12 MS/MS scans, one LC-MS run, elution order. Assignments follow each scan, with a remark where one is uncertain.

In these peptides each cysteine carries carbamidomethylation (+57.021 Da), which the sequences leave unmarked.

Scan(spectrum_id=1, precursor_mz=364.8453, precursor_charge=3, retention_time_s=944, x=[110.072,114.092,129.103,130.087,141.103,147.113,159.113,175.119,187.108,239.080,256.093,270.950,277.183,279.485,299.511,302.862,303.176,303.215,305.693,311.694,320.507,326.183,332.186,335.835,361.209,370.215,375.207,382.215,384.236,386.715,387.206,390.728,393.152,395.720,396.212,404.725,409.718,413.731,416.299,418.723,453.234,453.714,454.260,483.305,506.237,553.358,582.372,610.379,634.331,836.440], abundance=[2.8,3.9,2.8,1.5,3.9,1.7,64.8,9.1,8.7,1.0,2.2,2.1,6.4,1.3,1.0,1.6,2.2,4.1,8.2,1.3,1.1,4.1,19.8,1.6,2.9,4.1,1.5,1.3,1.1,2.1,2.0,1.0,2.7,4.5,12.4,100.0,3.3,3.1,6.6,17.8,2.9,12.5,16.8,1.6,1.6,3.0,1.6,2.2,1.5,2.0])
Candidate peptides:
1. SVS[Phospho]EGHLKR: 99%
Error: +1.5 ppm; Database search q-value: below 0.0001; Order not shown by the fragments: none
Explained peaks: 110.072 imm. H; 159.113 a2; 175.119 y1; 187.108 b2; 277.183 y4(2+); 303.215 y2; 305.693 y5(2+); 332.186 parent-98(3+); 335.835 y8(3+); 361.209 y6-18(2+); 370.215 y6(2+); 404.725 y7-98(2+); 416.299 y3; 453.714 y7(2+); 454.260 y8-98(2+); 553.358 y4; 610.379 y5

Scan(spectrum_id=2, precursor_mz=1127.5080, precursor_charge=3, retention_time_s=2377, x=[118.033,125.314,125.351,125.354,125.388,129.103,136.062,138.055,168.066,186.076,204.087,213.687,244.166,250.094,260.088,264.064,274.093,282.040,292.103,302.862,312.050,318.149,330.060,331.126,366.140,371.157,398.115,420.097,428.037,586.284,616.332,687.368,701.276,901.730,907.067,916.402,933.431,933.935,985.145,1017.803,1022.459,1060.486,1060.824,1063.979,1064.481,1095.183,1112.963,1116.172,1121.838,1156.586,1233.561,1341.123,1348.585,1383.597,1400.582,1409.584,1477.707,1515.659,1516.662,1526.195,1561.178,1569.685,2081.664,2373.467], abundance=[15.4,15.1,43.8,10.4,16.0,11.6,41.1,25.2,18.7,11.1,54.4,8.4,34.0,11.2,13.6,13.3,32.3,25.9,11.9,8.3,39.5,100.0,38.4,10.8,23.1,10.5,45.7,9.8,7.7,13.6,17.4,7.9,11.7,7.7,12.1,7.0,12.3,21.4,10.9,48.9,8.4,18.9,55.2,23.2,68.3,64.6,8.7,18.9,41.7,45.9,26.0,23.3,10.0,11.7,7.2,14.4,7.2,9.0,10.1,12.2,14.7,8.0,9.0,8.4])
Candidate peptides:
1. SDGAPASDSKPGSSEAAPSSKET[Phospho]PAATEAPSSTPK: 75%
2. SDGAPASDSKPGSSEAAPSS[Phospho]KETPAATEAPSSTPK: 5%
3. SDGAPASDSKPGSSEAAPS[Phospho]SKETPAATEAPSSTPK: 5%
The site of the modification is ambiguous.
Explained peaks under the best match: 129.103 y1-18; 244.166 y2; 260.088 b3; 331.126 b4; 371.157 int PASD; 586.284 int PASDSK; 616.332 y6; 687.368 y7; 701.276 b8; 916.402 b10; 933.431 y18(2+); 933.935 y18(2+)+i; 1022.459 b22(2+); 1060.486 y21-17(2+); 1063.979 b23-98(2+); 1112.963 b23(2+); 1121.838 parent-17(3+); 1156.586 y12; 1515.659 b17; 1516.662 b17+i

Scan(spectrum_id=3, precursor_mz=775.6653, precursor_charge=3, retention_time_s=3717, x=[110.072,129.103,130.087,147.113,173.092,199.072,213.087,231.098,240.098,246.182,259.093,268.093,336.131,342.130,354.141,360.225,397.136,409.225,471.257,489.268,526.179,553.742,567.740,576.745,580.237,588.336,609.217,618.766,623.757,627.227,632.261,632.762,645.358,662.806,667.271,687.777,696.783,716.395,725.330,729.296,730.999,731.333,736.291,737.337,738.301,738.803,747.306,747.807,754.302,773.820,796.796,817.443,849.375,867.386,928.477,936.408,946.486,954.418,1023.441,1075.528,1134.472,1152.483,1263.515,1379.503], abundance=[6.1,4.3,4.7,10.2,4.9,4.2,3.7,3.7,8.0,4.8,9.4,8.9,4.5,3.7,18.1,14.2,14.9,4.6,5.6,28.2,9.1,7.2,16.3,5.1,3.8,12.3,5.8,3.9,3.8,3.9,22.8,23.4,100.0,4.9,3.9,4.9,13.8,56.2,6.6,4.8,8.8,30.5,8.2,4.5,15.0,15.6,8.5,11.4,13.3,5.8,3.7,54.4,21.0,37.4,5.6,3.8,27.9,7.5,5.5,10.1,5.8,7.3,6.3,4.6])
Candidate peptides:
1. SEHPESSLSS[Phospho]EEETAGVENVK: 95%
Error: +2.0 ppm; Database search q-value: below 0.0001; Order not shown by the fragments: S1-H3, P4-E5, S10-E11
Explained peaks: 110.072 imm. H; 129.103 y1-18; 130.087 y1-17; 147.113 y1; 173.092 int TA; 199.072 b2-18; 213.087 int ET-18; 231.098 int ET; 246.182 y2; 259.093 int EE; 336.131 b3-18; 354.141 b3; 360.225 y3; 409.225 y8(2+); 471.257 y4-18; 489.268 y4; 576.745 b11-98(2+); 580.237 b5; 588.336 y5; 645.358 y6; 667.271 b6; 716.395 y7; 736.291 b7-18; 754.302 b7; 817.443 y8; 849.375 b8-18; 867.386 b8; 928.477 y9-18; 936.408 b9-18; 946.486 y9; 954.418 b9; 1023.441 b10-98; 1075.528 y10; 1152.483 b11-98; 1379.503 b12

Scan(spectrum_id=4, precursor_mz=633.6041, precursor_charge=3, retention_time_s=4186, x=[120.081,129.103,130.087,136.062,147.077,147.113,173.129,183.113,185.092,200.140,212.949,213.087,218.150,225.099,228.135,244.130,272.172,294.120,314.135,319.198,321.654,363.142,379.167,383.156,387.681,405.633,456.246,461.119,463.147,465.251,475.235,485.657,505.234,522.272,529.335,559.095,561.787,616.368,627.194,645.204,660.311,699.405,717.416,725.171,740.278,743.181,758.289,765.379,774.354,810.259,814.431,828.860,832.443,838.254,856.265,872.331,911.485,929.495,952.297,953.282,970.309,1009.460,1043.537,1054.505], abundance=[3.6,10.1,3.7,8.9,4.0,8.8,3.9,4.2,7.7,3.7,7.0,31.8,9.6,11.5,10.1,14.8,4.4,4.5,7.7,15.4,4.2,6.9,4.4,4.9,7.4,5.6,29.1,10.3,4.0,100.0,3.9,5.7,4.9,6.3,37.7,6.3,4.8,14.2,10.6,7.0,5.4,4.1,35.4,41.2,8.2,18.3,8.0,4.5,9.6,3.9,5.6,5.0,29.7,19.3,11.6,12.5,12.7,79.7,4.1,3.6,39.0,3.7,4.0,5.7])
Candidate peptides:
1. SHS[Phospho]S[Phospho]PSLNPDTSPITAK: 95%
Error: +2.3 ppm; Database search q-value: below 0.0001; Order not shown by the fragments: S1-H2, P5-S6, P13-I14
Explained peaks: 129.103 y1-18; 130.087 y1-17; 147.113 y1; 185.092 int PS; 200.140 y2-18; 213.087 int PD; 218.150 y2; 225.099 b2; 228.135 int LN; 294.120 b3-98; 314.135 int PDT; 319.198 y3; 456.246 y9-18(2+); 461.119 b4-98; 465.251 y9(2+); 485.657 b8(2+); 522.272 y10(2+); 529.335 y5; 559.095 b4; 616.368 y6; 645.204 b6-98; 699.405 y7-18; 717.416 y7; 725.171 b6-18; 743.181 b6; 758.289 b7-98; 814.431 y8-18; 832.443 y8; 838.254 b7-18; 856.265 b7; 872.331 b8-98; 911.485 y9-18; 929.495 y9; 952.297 b8-18; 953.282 b8-17; 970.309 b8; 1043.537 y10

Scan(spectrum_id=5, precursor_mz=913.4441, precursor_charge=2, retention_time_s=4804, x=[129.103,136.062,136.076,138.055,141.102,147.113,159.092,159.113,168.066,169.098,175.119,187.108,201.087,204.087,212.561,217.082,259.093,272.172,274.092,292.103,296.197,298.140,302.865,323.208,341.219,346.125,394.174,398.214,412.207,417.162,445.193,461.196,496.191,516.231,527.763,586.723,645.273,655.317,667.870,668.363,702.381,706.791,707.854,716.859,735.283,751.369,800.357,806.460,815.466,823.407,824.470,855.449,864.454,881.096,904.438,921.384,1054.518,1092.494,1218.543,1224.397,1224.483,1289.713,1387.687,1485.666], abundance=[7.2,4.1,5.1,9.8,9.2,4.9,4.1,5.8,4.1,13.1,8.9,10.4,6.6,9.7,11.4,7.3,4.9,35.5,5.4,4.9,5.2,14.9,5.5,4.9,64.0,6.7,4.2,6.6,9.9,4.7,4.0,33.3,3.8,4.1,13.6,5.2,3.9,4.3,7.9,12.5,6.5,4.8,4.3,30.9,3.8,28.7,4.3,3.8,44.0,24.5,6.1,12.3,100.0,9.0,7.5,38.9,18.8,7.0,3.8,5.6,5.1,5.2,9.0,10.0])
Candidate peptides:
1. LLS[Phospho]PGTSKIT[Phospho]PTEPPK: 70%
2. LLS[Phospho]PGTS[Phospho]KITPTEPPK: 15%
The site of the modification is ambiguous.
Explained peaks under the best match: 129.103 y1-18; 147.113 y1; 296.197 b3-98; 323.208 y3-18; 341.219 y3; 394.174 b3; 667.870 y13-98(2+); 668.363 y6; 707.854 y13-18(2+); 716.859 y13(2+); 751.369 y14-98(2+); 800.357 y14(2+); 864.454 parent-98(2+); 904.438 parent-18(2+); 1387.687 b13-98; 1485.666 b13

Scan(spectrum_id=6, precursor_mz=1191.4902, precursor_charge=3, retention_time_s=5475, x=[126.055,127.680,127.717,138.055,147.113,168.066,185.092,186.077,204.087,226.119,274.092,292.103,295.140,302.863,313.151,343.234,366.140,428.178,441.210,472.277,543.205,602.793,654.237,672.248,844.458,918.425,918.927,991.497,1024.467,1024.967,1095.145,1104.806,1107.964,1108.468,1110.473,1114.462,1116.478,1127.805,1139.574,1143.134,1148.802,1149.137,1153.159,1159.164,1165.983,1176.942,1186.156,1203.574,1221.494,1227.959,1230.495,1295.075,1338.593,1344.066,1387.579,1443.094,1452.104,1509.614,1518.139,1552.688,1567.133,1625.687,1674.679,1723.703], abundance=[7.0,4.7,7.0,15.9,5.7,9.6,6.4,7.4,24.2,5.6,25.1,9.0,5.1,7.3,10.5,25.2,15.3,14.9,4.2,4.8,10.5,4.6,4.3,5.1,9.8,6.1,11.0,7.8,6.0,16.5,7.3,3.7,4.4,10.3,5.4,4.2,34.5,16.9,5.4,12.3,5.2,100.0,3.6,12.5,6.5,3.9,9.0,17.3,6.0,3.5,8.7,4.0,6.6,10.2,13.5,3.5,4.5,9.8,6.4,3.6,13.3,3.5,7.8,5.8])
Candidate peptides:
1. GAPSQDDESGGIEDS[Phospho]PDRGACSTPDM[Oxidation]PQFEPVK: 90%
Error: +2.7 ppm; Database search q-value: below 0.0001; Order not shown by the fragments: G1-A2, D6-I12, E13-D14, P16-D17, R18-T23, P24-D25, P27-F29, P31-V32
Explained peaks: 147.113 y1; 226.119 b3; 295.140 b4-18; 313.151 b4; 343.234 y3; 428.178 int PSQD; 441.210 b5; 472.277 y4; 543.205 int PSQDD; 654.237 b7-17; 672.248 int PSQDDE; 844.458 y7; 918.425 y16(2+); 918.927 y16(2+)+i; 991.497 y8; 1024.467 y18(2+); 1107.964 y19(2+); 1108.468 y19(2+)+i; 1114.462 b12; 1139.574 y10-64; 1148.802 y31(3+); 1176.942 b23-17(2+); 1203.574 y10; 1221.494 y21-17(2+); 1443.094 y26-17(2+)

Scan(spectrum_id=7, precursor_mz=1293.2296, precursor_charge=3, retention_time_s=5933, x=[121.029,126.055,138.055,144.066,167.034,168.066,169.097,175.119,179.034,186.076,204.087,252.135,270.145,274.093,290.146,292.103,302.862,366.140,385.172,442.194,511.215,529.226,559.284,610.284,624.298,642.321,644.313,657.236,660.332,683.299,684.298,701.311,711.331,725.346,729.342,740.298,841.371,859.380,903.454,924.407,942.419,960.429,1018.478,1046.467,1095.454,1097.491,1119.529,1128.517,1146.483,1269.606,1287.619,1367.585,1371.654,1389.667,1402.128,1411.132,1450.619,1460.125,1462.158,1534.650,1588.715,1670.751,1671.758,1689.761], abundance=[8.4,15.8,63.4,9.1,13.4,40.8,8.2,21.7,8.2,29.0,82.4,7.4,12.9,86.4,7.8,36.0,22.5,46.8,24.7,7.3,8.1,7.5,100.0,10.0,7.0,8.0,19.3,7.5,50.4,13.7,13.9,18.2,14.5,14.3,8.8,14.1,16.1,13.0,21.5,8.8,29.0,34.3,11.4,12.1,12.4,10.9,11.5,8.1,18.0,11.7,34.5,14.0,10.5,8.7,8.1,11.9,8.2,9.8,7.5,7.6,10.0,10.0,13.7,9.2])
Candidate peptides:
1. SATPATDGSATPATDGSVTPATDGS[Phospho]IT[Phospho]PATDGSVTPATDR: 40%
2. SATPATDGSATPATDGSVTPATDGSIT[Phospho]PAT[Phospho]DGSVTPATDR: 20%
3. SATPATDGSATPATDGSVTPAT[Phospho]DGSIT[Phospho]PATDGSVTPATDR: 20%
The site of the modification is ambiguous.
Explained peaks under the best match: 175.119 y1; 252.135 int ATP-18; 270.145 int ATP; 290.146 y2; 385.172 int PATD; 442.194 int PATDG; 529.226 int PATDGS; 559.284 y5; 642.321 y6-18; 644.313 y13(2+); 660.332 y6; 683.299 b8-18; 701.311 b8; 841.371 b10-18; 859.380 b10; 903.454 y9; 942.419 b11-18; 960.429 b11; 1018.478 y10; 1046.467 y21-98(2+); 1095.454 y21(2+); 1119.529 y11; 1128.517 b13; 1269.606 y13-18; 1287.619 y13; 1450.619 y14-18; 1670.751 b19-18; 1671.758 b19-18+i

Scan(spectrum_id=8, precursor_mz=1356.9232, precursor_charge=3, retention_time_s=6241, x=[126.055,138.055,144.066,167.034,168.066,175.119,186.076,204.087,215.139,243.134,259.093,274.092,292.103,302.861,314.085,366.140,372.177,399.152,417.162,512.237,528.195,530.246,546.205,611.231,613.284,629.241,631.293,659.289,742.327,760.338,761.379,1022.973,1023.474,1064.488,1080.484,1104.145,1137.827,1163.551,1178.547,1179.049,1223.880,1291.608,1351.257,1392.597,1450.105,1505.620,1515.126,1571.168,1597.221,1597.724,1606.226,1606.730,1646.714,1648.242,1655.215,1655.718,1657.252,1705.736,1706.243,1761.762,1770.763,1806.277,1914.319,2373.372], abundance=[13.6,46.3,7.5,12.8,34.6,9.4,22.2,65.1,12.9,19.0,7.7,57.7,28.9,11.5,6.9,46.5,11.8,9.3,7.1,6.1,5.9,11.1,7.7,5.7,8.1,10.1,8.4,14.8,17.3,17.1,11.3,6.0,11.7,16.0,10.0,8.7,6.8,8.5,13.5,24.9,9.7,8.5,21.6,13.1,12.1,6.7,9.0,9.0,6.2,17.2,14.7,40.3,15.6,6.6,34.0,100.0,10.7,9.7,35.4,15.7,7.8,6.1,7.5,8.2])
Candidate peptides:
1. IEESAETPALEDSSSS[Phospho]PVDSQQHSWQVSTDIENTER: 55%
2. IEESAETPALEDSSS[Phospho]SPVDSQQHSWQVSTDIENTER: 15%
3. IEESAETPALEDSS[Phospho]SSPVDSQQHSWQVSTDIENTER: 10%
4. IEESAETPALEDS[Phospho]SSSPVDSQQHSWQVSTDIENTER: 5%
The site of the modification is ambiguous.
Explained peaks under the best match: 175.119 y1; 215.139 a2; 243.134 b2; 372.177 b3; 417.162 int EESA; 512.237 b5-18; 530.246 b5; 613.284 int PALEDS; 631.293 a6; 659.289 b6; 742.327 b7-18; 760.338 b7; 761.379 y6; 1022.973 y17(2+); 1023.474 y17(2+)+i; 1064.488 y9; 1080.484 y18(2+); 1163.551 y10; 1178.547 y20(2+); 1179.049 y20(2+)+i; 1291.608 y11; 1351.257 parent-17(3+); 1392.597 y24(2+); 1450.105 y25(2+); 1505.620 y26-18(2+); 1571.168 y27(2+); 1606.226 y29-98(2+); 1606.730 y29-98(2+)+i; 1646.714 y29-17(2+); 1655.215 y29(2+); 1655.718 y29(2+)+i; 1705.736 y30(2+); 1706.243 y30(2+)+i

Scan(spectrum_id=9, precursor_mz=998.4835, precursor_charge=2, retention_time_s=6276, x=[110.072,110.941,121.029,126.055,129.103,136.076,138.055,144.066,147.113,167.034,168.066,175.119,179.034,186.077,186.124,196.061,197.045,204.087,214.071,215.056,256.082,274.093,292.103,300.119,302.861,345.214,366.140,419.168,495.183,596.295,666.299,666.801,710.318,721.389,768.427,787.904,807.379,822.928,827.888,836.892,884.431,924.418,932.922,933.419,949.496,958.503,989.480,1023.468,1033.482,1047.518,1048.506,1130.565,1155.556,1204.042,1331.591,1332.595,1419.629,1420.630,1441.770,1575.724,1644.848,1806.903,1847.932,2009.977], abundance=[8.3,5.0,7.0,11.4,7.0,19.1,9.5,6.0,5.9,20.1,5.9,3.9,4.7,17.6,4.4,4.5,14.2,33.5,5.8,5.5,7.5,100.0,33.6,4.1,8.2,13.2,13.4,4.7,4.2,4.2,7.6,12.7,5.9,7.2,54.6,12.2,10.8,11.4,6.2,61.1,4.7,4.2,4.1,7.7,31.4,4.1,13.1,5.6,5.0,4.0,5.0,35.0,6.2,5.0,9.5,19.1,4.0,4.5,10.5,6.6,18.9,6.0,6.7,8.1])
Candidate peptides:
1. [Gln->pyro-Glu]-QVLPPGTSHFT[Phospho]PPQTPTK: 75%
2. [Gln->pyro-Glu]-QVLPPGTS[Phospho]HFTPPQTPTK: 10%
The site of the modification is ambiguous.
Explained peaks under the best match: 110.072 imm. H; 129.103 y1-18; 147.113 y1; 345.214 y3; 768.427 y7; 787.904 y15-98(2+); 827.888 y15-18(2+); 836.892 y15(2+); 884.431 y16-18(2+); 949.496 parent-98(2+); 989.480 parent-18(2+); 1130.565 b11-98; 1575.724 y14

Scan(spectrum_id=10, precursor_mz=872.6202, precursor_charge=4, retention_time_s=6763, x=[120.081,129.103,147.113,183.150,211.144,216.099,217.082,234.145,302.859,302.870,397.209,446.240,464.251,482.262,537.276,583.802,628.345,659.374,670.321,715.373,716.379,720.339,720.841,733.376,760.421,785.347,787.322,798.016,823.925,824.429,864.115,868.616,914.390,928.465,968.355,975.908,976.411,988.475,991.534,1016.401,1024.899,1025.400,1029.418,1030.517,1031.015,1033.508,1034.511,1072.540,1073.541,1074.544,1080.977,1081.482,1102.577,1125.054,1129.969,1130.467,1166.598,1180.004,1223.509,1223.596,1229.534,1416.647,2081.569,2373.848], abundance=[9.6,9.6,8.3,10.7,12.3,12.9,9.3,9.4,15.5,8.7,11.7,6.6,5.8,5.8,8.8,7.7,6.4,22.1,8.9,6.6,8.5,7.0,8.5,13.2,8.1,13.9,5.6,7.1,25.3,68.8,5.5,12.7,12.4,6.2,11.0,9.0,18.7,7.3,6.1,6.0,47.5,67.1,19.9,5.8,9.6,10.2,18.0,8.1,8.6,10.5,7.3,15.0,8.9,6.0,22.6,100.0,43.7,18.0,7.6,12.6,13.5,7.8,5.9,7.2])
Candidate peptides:
1. HSAESSTSEDNS[Phospho]PEHPYLPLVTDEDSWYSK: 60%
2. HS[Phospho]AESSTSEDNSPEHPYLPLVTDEDSWYSK: 15%
3. HSAES[Phospho]STSEDNSPEHPYLPLVTDEDSWYSK: 5%
The site of the modification is ambiguous.
Explained peaks under the best match: 129.103 y1-18; 147.113 y1; 234.145 y2; 397.209 y3; 670.321 y5; 720.339 y12(2+); 720.841 y12(2+)+i; 785.347 y6; 787.322 b8; 914.390 y7; 968.355 b17(2+); 975.908 b18-98(2+); 976.411 b18-98(2+)+i; 1024.899 b18(2+); 1025.400 b18(2+)+i; 1029.418 y8; 1080.977 b20-98(2+); 1081.482 b20-98(2+)+i; 1129.969 b20(2+); 1130.467 y9; 1229.534 y10

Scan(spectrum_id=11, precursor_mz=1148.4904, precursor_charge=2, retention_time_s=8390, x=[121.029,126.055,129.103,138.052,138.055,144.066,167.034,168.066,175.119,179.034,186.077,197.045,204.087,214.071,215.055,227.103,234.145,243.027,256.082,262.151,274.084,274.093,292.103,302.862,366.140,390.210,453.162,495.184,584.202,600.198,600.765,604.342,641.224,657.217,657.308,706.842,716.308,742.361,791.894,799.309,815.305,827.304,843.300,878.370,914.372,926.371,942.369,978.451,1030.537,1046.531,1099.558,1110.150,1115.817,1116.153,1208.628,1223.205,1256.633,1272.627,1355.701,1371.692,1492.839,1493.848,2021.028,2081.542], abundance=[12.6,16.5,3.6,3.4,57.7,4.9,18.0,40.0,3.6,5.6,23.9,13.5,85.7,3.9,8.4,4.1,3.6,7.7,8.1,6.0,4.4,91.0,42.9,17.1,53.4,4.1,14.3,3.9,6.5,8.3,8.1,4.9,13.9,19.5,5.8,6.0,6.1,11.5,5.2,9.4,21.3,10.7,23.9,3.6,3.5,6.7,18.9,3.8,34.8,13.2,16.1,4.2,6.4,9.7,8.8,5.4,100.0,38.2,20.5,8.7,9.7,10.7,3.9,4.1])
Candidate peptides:
1. [Acetyl]-S[Phospho]DPEM[Oxidation]GWVPEPPTMTLGASR: 85%
2. [Acetyl]-S[Phospho]DPEMGWVPEPPTM[Oxidation]TLGASR: 15%
The site of the modification is ambiguous.
Error: +3.2 ppm; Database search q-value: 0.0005; Order not shown by the fragments: S1-W7, P9-E10, P11-M14, T15-L16, G17-A18
Explained peaks under the best match: 175.119 y1; 262.151 y2; 390.210 y4; 453.162 b4-98; 600.198 b5-98; 604.342 y6; 657.217 b6-98; 716.308 int PEM[Oxidation]GWV; 843.300 b7-98; 942.369 b8-98; 1030.537 y10; 1256.633 y12; 1355.701 y13

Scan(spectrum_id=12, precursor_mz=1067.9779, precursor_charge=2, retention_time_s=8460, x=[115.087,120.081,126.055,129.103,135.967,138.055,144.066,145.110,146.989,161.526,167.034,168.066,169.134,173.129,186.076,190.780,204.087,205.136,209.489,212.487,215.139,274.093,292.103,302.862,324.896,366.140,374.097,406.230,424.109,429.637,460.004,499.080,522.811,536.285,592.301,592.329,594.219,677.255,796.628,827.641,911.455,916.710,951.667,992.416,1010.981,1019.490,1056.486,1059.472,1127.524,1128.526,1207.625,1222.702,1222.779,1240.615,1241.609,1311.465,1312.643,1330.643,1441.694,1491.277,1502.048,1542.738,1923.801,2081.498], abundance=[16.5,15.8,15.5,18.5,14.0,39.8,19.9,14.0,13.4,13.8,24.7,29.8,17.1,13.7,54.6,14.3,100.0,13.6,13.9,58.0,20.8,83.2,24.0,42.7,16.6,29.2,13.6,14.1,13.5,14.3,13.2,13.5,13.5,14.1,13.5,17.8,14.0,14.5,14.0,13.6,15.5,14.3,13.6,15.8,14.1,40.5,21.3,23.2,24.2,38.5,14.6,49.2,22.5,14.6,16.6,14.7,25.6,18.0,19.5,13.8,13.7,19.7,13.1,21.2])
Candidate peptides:
1. VPS[Phospho]TETEALASNLMGMFEK: 30%
2. VPST[Phospho]ETEALASNLMGMFEK: 25%
The site of the modification is ambiguous.
Explained peaks under the best match: 120.081 imm. F; 129.103 y1-18; 169.134 a2; 594.219 b5; 677.255 b6-18; 1056.486 y9; 1059.472 parent-17(2+); 1127.524 y10; 1240.615 y11; 1241.609 y11+i

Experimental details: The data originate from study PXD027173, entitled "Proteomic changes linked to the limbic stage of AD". Organism(s): Homo sapiens. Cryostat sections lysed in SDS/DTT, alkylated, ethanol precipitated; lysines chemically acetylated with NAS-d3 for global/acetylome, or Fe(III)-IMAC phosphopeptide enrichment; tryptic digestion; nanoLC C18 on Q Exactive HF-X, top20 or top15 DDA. Sample details: material: brain tissue, entorhinal cortex; clinical group: Alzheimer's disease (Braak stage III-IV); extract: Fe(III)-IMAC phosphopeptide enrichment. Digestion of the proteins employed trypsin. Precursor fragmentation: HCD.